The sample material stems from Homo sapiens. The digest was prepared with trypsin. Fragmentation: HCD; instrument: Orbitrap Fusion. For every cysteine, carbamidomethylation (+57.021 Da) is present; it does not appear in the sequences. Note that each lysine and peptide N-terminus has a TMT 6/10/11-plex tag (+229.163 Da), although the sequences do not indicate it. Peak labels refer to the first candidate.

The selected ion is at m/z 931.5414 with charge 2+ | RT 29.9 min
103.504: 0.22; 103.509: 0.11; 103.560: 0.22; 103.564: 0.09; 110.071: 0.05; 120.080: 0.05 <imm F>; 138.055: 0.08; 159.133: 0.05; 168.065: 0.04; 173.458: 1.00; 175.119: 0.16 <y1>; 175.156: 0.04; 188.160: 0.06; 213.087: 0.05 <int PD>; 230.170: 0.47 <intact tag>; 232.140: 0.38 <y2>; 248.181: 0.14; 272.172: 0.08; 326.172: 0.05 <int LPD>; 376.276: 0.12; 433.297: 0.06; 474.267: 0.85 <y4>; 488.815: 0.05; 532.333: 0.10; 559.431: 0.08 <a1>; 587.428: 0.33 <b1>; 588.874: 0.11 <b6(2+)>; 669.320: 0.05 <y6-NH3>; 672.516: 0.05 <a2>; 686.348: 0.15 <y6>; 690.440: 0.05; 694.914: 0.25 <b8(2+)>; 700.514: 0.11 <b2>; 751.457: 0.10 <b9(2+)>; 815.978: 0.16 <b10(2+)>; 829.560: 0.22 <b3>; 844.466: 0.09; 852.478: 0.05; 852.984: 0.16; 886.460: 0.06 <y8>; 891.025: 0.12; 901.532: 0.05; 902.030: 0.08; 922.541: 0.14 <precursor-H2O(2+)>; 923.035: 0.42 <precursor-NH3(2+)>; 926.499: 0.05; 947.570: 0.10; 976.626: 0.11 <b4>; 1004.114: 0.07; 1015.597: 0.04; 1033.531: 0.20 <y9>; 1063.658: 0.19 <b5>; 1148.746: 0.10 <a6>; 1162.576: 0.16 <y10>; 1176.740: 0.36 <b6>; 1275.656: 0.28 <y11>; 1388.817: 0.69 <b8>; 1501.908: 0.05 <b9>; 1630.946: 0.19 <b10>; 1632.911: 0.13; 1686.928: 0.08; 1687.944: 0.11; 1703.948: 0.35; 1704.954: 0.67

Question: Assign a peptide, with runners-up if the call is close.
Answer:
1. KIEFSLPDLEGR (0.99)

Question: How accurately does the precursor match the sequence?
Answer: Calculation gives m/z 931.5430, hence an error of -1.7 ppm.

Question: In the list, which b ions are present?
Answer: b1, b2, b3, b4, b5, b6, b8, b9 and b10.

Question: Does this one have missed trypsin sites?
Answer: Cleavage did not occur after K1; the total is 1.

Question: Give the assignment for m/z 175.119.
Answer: Ion: y1. m/z: 175.119. Corresponds to the last residue (R), charge 1+.